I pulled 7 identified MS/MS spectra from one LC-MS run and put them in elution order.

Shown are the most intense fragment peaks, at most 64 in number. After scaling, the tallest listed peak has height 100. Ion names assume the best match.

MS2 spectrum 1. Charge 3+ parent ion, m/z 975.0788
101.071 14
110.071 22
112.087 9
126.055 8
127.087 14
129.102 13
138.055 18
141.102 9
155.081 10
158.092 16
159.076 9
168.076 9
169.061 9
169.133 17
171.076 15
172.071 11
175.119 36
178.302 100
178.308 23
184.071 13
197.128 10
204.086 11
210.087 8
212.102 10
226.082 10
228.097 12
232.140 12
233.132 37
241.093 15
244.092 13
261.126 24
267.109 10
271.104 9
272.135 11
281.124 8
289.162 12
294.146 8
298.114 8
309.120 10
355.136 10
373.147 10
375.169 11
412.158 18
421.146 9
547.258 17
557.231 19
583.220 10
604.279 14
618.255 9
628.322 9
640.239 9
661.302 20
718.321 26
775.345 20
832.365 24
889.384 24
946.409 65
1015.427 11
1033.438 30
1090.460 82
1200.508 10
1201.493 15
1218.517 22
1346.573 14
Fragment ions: {"101.071": "Q immonium", "112.087": "R-NH3 immonium", "127.087": "internal GP-CO", "155.081": "internal GP", "158.092": "y1-NH3", "159.076": "internal TG", "172.071": "internal GN", "175.119": "y1", "197.128": "b2-CH4SO", "212.102": "internal GGP", "226.082": "internal NE-H2O", "232.140": "y2", "233.132": "a2", "244.092": "internal NE", "261.126": "b2", "272.135": "y3-NH3", "289.162": "y3", "375.169": "b3", "547.258": "y7", "604.279": "y8", "618.255": "b6", "661.302": "y9", "718.321": "y10", "775.345": "y11", "832.365": "y12", "889.384": "y13", "946.409": "y14", "1015.427": "y15-H2O", "1033.438": "y15", "1090.460": "y16", "1200.508": "y17-H2O", "1201.493": "y17-NH3", "1218.517": "y17", "1346.573": "y19"}
Possible sequences:
#1 M(+15.99)LNEGGPGSGSGNTGGSTGAQGSGGGGGGGGGGSGGR (prob. 99%)

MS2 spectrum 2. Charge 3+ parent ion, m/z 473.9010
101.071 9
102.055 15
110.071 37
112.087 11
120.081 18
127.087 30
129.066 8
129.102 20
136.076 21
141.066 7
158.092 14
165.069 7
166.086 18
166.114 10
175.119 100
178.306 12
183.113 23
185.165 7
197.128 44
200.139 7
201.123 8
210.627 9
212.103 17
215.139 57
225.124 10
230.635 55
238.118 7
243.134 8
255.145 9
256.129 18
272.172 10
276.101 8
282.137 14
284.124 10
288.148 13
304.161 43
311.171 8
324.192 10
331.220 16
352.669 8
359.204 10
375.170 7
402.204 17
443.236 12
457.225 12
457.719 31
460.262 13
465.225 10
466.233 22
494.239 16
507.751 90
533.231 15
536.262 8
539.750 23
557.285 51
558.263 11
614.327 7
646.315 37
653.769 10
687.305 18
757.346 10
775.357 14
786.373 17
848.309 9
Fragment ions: {"101.071": "Q immonium", "102.055": "a1", "112.087": "R-NH3 immonium", "158.092": "y1-NH3", "166.114": "y2^2", "175.119": "y1", "215.139": "a2", "225.124": "b2-H2O", "230.635": "y3^2", "243.134": "b2", "276.101": "internal M(+15.99)Q", "288.148": "y4^2", "324.192": "b3-H2O", "331.220": "y2", "352.669": "y5^2", "375.170": "internal VM(+15.99)Q", "402.204": "y6^2", "443.236": "y3-NH3", "457.225": "y7-H2O^2", "457.719": "y7-NH3^2", "460.262": "y3", "466.233": "y7^2", "507.751": "y8-CH4SO^2", "539.750": "y8^2", "558.263": "y4-NH3", "687.305": "y5-NH3", "786.373": "y6-NH3"}
Possible sequences:
#1 ELVM(+15.99)QVEDERR (prob. 99%)

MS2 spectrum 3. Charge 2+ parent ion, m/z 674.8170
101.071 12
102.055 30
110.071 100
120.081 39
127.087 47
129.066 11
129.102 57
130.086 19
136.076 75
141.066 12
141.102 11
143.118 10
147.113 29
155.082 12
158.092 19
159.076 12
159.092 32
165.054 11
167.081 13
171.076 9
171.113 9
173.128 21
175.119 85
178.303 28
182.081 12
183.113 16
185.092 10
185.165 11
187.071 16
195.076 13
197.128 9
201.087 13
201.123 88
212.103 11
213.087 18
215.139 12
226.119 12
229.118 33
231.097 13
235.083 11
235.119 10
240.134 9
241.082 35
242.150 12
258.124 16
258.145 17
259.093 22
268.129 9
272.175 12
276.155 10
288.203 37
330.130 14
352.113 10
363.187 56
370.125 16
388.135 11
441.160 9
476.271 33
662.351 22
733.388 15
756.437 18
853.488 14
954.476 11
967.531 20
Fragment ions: {"102.055": "E immonium", "129.102": "y1-H2O", "130.086": "y1-NH3", "147.113": "y1", "159.092": "W immonium", "201.123": "a2", "229.118": "b2", "258.145": "y2-H2O", "276.155": "y2", "330.130": "internal EEA", "363.187": "y3", "370.125": "internal EEE-H2O", "388.135": "internal EEE", "476.271": "y4", "662.351": "y5", "733.388": "y6"}
Possible sequences:
#1 VEEEEAWISEK (prob. 99%)

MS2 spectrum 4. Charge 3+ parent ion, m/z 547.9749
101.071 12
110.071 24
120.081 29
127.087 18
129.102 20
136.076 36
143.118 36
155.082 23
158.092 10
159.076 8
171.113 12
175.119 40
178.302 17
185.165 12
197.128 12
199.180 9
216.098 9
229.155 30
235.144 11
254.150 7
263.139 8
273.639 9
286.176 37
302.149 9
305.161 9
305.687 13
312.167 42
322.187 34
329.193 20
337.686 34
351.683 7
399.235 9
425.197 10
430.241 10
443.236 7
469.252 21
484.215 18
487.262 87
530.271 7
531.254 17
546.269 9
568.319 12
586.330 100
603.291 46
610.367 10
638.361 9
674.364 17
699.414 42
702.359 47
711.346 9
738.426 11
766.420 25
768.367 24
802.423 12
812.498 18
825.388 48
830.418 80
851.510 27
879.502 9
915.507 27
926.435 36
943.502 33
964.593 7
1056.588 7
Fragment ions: {"101.071": "Q immonium", "127.087": "b2-NH3^2", "155.082": "internal PG", "158.092": "y1-NH3", "159.076": "internal GT", "175.119": "y1", "273.639": "b4^2", "302.149": "b5^2", "312.167": "y3-NH3", "329.193": "y3", "351.683": "b6^2", "399.235": "b3", "430.241": "y4", "469.252": "y5-H2O", "487.262": "y5", "546.269": "b4", "568.319": "y6-H2O", "586.330": "y6", "603.291": "b5", "638.361": "b6-CH4SO", "674.364": "a6", "699.414": "y7", "702.359": "b6", "766.420": "b7-CH4SO", "802.423": "a7", "812.498": "y8", "830.418": "b7", "879.502": "b8-CH4SO", "915.507": "a8", "943.502": "b8", "1056.588": "b9"}
Possible sequences:
#1 RLEM(+15.99)GVQIIVGTPGR (prob. 99%)

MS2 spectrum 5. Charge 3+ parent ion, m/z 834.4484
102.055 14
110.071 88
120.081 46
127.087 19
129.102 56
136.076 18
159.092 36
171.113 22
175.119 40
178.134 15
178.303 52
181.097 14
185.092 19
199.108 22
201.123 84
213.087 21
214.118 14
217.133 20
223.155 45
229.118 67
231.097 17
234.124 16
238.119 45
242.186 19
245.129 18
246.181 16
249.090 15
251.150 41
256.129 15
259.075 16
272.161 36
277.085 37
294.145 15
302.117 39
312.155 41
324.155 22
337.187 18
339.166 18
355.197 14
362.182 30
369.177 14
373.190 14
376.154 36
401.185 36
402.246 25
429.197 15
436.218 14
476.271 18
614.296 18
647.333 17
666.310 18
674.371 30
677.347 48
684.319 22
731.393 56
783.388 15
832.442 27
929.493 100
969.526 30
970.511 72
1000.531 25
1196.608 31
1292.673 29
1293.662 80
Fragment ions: {"102.055": "E immonium", "120.081": "F immonium", "129.102": "y1-H2O", "201.123": "a2", "229.118": "b2", "238.119": "internal PTG-H2O", "246.181": "y2", "256.129": "internal PTG", "272.161": "internal TGI", "302.117": "internal PGM(+15.99)", "312.155": "b3-H2O", "369.177": "b4-H2O", "401.185": "internal PGM(+15.99)V", "429.197": "internal PTTE", "476.271": "y4", "614.296": "internal PGM(+15.99)VVN", "674.371": "y6", "731.393": "y7", "832.442": "y8", "929.493": "y9", "1000.531": "y10"}
Possible sequences:
#1 VETGILKPGM(+15.99)VVNFAPTGPTTEVK (prob. 90%)

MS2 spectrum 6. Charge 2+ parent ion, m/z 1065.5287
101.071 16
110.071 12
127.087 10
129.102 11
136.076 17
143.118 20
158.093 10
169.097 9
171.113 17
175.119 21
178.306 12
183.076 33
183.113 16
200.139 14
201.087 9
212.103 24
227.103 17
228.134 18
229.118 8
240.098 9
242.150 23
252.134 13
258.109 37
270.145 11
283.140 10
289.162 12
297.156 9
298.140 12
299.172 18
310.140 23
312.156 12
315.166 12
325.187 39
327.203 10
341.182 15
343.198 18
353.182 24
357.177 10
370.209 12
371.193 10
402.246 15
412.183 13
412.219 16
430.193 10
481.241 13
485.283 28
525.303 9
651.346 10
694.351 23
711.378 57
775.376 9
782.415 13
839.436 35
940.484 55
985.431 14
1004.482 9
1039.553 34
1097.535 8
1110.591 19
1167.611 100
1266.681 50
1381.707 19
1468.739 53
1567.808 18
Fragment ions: {"101.071": "Q immonium", "158.093": "y1-NH3", "175.119": "y1", "183.076": "b2-H2O", "201.087": "b2", "240.098": "b3-H2O", "258.109": "b3", "289.162": "y3", "343.198": "a4", "353.182": "b4-H2O", "371.193": "b4", "402.246": "y4", "481.241": "b5-H2O", "485.283": "y5-CH4SO", "711.378": "y7-CH4SO", "775.376": "y7", "782.415": "y8-CH4SO", "839.436": "y9-CH4SO", "940.484": "y10-CH4SO", "1004.482": "y10", "1039.553": "y11-CH4SO", "1110.591": "y12-CH4SO", "1167.611": "y13-CH4SO", "1266.681": "y14-CH4SO", "1381.707": "y15-CH4SO", "1468.739": "y16-CH4SO", "1567.808": "y17-CH4SO"}
Possible sequences:
#1 EAGLQVSDVGAVTGAPEM(+15.99)LGGR (prob. 90%)

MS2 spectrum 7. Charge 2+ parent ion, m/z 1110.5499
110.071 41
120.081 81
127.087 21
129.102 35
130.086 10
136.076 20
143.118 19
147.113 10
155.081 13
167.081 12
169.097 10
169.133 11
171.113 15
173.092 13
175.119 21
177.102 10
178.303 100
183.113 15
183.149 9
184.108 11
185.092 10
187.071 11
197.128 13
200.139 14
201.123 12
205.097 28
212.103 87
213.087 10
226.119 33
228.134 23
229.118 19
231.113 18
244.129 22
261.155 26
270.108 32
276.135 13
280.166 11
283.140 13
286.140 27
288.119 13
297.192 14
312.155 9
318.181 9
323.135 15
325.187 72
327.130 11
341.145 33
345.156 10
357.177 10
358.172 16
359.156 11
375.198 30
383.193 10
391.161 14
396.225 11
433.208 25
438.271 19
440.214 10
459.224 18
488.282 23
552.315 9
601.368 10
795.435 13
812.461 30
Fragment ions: {"120.081": "F immonium", "129.102": "y1-H2O", "130.086": "y1-NH3", "147.113": "y1", "177.102": "a2", "205.097": "b2", "228.134": "internal AVG", "244.129": "y2-NH3", "261.155": "y2", "270.108": "internal DAT-H2O", "276.135": "internal GFA", "283.140": "internal APN", "286.140": "internal GLD", "288.119": "internal DAT", "318.181": "b3", "325.187": "internal PNI", "357.177": "internal GLDA", "358.172": "y3-NH3", "359.156": "internal DATA", "375.198": "y3", "391.161": "internal EGGF", "396.225": "internal APNI", "433.208": "b4", "438.271": "internal PNIL", "488.282": "y4", "552.315": "internal PNILN", "601.368": "y5", "795.435": "y7-NH3", "812.461": "y7"}
Possible sequences:
#1 FGLDATAVGDEGGFAPNILNNK (prob. 90%)

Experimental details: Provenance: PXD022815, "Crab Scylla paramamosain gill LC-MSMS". The sample under study is from Scylla paramamosain. Label-free proteomics of mud crab gills to study responses to low (5 ppt) and high (33 ppt) salinity compared with 25 ppt control, after 6 hours and 10 days of exposure. Three individuals per group were sampled. Proteins were subjected to digestion with trypsin. Instrument = Orbitrap Fusion Lumos; fragmentation = HCD.